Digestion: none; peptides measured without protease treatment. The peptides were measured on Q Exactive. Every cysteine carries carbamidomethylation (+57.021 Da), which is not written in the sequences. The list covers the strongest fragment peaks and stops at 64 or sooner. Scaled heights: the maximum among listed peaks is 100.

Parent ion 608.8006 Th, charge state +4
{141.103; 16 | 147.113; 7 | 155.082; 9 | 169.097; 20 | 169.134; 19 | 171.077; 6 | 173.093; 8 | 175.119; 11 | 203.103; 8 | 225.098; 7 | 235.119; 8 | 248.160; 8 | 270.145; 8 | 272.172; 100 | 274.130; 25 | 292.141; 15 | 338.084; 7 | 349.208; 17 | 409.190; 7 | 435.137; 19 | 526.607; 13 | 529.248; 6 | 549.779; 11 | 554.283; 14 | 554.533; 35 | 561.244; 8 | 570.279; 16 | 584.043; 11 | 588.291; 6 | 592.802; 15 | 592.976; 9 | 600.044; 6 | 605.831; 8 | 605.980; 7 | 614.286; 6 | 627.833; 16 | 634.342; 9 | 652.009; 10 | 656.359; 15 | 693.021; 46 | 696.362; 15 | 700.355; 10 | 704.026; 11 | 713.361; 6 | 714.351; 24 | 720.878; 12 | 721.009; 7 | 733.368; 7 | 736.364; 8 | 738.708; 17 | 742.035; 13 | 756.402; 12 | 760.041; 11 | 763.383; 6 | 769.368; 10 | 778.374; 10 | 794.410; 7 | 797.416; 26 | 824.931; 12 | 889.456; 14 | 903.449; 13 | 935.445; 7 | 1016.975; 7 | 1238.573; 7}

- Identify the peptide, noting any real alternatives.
    GPHSM(ox)RYFETAVSRPGLEEPR (prob. 99%)

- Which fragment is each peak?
  155.082: b(2), 175.119: y(1), 272.172: y(2), 274.130: b(3)-H2O, 292.141: b(3), 561.244: b(9)++, 570.279: y(19)++++, 592.802: p-CH4SO++++, 605.831: y(11)++, 656.359: y(12)++, 714.351: y(18)+++, 720.878: y(13)++, 721.009: b(19)+++, 760.041: y(19)+++, 794.410: y(14)++, 797.416: y(7)